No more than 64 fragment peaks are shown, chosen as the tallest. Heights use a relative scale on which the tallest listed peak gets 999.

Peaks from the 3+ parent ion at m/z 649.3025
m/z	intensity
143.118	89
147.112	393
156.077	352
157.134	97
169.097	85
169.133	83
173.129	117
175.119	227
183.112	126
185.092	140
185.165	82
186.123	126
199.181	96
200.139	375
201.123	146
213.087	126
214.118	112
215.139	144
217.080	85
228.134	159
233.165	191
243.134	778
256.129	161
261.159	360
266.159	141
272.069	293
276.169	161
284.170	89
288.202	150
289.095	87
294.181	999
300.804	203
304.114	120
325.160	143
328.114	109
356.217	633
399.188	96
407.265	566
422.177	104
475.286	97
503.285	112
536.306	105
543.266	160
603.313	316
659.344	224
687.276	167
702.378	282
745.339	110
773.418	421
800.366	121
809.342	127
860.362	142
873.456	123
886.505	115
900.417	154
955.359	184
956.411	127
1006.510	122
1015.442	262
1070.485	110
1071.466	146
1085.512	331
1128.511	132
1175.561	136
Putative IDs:
- QC(cam)LSSELLDAC(cam)TFHKH (probable)
Modified residues: carbamidomethylation on C2 and carbamidomethylation on C11
Formula: C82H128N24O27S2
Precursor mass error: +1.8 ppm
Matched intensity: 14%
Bond coverage: 6 of 15
Protein: Inhibitor of carbonic anhydrase (Inhca, A0ABK0LXQ3)
Location: 793-808
Protein's organism: Rattus norvegicus
Observed mass: 1944.886 Da
Residues whose order the peaks leave open: Q1-C2, L3-L7, A10-H14
Fragment matches: y1 = 156.077, b2-NH3 = 272.069, y8 = 1015.442, b6-H2O = 687.276, y7 = 900.417, y2-H2O = 266.159, y9 = 1128.511, b7-H2O = 800.366, y2 = 284.170, b2 = 289.095

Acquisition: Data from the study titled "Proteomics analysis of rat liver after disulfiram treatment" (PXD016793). The biological source of the sample is Rattus norvegicus. Sample details: strain: Sprague-Dawley; material: liver; treatment: none (standard diet alone); dose: 0 mg/kg body weight; medium: standard diet; time: 12 weeks. For digestion, trypsin was used. Spectra were recorded on Q Exactive using HCD fragmentation.